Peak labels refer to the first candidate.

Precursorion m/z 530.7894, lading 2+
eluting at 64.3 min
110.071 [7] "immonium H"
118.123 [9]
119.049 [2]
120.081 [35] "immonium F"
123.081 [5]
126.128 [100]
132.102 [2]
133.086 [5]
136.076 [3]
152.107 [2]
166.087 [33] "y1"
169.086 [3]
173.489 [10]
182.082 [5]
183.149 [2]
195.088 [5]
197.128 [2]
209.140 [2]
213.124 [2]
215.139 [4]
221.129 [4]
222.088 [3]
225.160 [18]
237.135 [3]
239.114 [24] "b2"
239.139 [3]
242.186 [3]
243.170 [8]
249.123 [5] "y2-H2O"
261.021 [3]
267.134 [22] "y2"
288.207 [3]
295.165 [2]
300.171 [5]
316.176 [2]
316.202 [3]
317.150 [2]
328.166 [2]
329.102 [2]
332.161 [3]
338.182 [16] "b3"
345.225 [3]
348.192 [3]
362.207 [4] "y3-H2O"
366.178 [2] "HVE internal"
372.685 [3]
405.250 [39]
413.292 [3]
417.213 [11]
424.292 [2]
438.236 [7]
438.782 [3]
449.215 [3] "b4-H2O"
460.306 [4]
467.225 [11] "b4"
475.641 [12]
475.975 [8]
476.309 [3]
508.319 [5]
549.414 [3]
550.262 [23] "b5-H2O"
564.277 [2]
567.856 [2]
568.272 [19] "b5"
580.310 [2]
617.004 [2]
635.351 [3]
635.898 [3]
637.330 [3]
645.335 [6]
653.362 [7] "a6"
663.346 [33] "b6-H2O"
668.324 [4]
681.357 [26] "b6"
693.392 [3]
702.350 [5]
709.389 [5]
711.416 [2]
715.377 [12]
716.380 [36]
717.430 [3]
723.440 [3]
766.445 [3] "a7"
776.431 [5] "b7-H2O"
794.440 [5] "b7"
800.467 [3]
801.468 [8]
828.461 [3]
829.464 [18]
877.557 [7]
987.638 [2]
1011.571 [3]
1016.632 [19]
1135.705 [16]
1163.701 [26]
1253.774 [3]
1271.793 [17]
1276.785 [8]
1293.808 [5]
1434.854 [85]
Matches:
1) THVETLLTF (firm)
Mods: none; Calculated mass: 1059.5601 Da; Explained intensity: 30%; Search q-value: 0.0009; Source protein: Disintegrin and metalloproteinase domain-containing protein 17 (ADAM17, P78536); Protein positions: 64-72; Order taken from the database: T1-H2

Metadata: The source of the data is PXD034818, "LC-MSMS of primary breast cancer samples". Sample origin: Homo sapiens. Sample conditions: material: primary breast tumour tissue; clinical group: breast cancer; treatment: none (no chemotherapy before resection); extract: MHC class I-associated peptides. Enzyme: none (no digestion step). Instrument: Orbitrap Fusion.